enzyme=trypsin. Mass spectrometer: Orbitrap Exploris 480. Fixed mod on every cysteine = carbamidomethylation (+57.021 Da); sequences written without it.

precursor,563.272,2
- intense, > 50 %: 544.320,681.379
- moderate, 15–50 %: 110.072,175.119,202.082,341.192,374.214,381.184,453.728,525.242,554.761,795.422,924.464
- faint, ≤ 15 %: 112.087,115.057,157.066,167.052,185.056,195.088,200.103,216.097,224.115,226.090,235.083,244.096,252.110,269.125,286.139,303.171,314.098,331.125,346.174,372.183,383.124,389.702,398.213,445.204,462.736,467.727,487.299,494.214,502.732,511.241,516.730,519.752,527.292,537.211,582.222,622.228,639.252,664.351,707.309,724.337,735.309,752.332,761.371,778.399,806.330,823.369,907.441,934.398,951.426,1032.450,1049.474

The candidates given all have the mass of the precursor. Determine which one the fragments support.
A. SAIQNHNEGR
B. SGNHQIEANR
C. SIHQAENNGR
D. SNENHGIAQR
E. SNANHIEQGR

D, namely SNENHGIAQR.

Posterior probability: 99%
Assignments: 110.072 -> immonium H, 112.087 -> immonium R-NH3, 175.119 -> y1, 185.056 -> b2-NH3, 195.088 -> internal HG, 200.103 -> internal AQ, 202.082 -> b2, 224.115 -> internal NH-CO, 252.110 -> internal NH, 314.098 -> b3-NH3, 331.125 -> b3, 341.192 -> y6^2+, 374.214 -> y3, 389.702 -> y7-NH3^2+, 398.213 -> y7^2+, 453.728 -> y8-H2O^2+, 462.736 -> y8^2+, 487.299 -> y4, 511.241 -> y9-NH3^2+, 519.752 -> y9^2+, 527.292 -> y5-NH3, 544.320 -> y5, 554.761 -> precursor-NH3^2+, 582.222 -> b5, 639.252 -> b6, 664.351 -> y6-NH3, 681.379 -> y6, 724.337 -> a7, 735.309 -> b7-NH3, 752.332 -> b7, 778.399 -> y7-NH3, 795.422 -> y7, 823.369 -> b8, 907.441 -> y8-NH3, 924.464 -> y8, 934.398 -> b9-NH3, 951.426 -> b9